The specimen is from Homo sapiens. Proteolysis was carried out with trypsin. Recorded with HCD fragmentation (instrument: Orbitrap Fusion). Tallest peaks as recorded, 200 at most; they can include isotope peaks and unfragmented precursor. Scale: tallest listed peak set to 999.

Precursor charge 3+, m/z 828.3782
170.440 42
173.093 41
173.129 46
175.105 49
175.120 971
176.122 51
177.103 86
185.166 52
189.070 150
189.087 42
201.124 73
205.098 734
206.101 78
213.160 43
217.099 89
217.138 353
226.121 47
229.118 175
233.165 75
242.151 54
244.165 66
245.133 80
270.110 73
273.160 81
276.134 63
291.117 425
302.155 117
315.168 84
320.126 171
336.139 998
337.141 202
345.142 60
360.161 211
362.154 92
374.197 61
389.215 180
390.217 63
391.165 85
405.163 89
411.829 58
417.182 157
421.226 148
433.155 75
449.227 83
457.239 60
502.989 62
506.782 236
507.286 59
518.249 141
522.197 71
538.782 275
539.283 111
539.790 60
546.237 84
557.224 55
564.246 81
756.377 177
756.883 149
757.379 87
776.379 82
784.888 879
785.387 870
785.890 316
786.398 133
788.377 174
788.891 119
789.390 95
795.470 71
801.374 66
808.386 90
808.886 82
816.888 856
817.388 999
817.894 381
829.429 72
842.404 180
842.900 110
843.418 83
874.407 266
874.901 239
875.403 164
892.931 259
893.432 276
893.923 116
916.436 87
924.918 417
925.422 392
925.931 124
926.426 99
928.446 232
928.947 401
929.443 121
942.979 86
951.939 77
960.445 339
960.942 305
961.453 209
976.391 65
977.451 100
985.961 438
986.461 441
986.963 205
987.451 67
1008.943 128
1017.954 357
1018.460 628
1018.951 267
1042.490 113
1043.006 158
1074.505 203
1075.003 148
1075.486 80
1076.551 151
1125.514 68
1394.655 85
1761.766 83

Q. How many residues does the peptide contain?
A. The peptide is 23 residues long.

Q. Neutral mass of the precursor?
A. The neutral mass is 2482.113 Da, from (m/z − 1.00728) × 3.

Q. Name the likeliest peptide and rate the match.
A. {"FGMLDATDGPGTEDAALRM(+15.99)EVDR": 0.99}

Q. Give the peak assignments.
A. 173.093 = int. AT; 175.120 = y1; 176.122 = y1 M+1; 177.103 = a2; 189.070 = int. GM; 201.124 = int. LD-CO; 205.098 = b2; 206.101 = b2 M+1; 217.138 = int. ML-CO; 229.118 = int. LD; 245.133 = int. ML; 270.110 = int. DGP; 302.155 = int. GML; 336.139 = b3; 337.141 = b3 M+1; 345.142 = int. ATDG; 360.161 = int. MLD; 389.215 = y3; 390.217 = y3 M+1; 417.182 = int. GMLD; 421.226 = a4; 449.227 = b4; 506.782 = y9-CH4SO(2+); 507.286 = y9-CH4SO(2+) M+1; 518.249 = y4; 538.782 = y9(2+); 539.283 = y9(2+) M+1; 546.237 = b5-H2O; 564.246 = b5; 756.377 = y14-CH4SO(2+); 756.883 = y14-CH4SO(2+) M+1; 757.379 = y14-CH4SO(2+) M+2; 784.888 = y15-CH4SO(2+); 785.387 = y15-CH4SO(2+) M+1; 785.890 = y15-CH4SO(2+) M+2; 786.398 = y15-CH4SO(2+) M+3; 788.377 = y14(2+); 808.386 = y15-NH3(2+); 808.886 = y15-NH3(2+) M+1; 816.888 = y15(2+); 817.388 = y15(2+) M+1; 817.894 = y15(2+) M+2; 842.404 = y16-CH4SO(2+); 842.900 = y16-CH4SO(2+) M+1; 874.407 = y16(2+); 892.931 = y17-CH4SO(2+); 893.432 = y17-CH4SO(2+) M+1; 924.918 = y17(2+); 925.422 = y17(2+) M+1; 925.931 = y17(2+) M+2; 926.426 = y17(2+) M+3; 928.446 = y18-CH4SO(2+); 928.947 = y18-CH4SO(2+) M+1; 929.443 = y18-CH4SO(2+) M+2; 951.939 = y18-NH3(2+); 960.445 = y18(2+); 960.942 = y18(2+) M+1; 985.961 = y19-CH4SO(2+); 986.461 = y19-CH4SO(2+) M+1; 986.963 = y19-CH4SO(2+) M+2; 1008.943 = y19-H2O(2+); 1017.954 = y19(2+); 1018.460 = y19(2+) M+1; 1074.505 = y20(2+); 1075.003 = y20(2+) M+1; 1076.551 = y9

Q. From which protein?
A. Myosin phosphatase Rho-interacting protein (MPRIP, Q6WCQ1), residues 596 to 618.

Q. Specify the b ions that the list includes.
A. b2, b3, b4 and b5.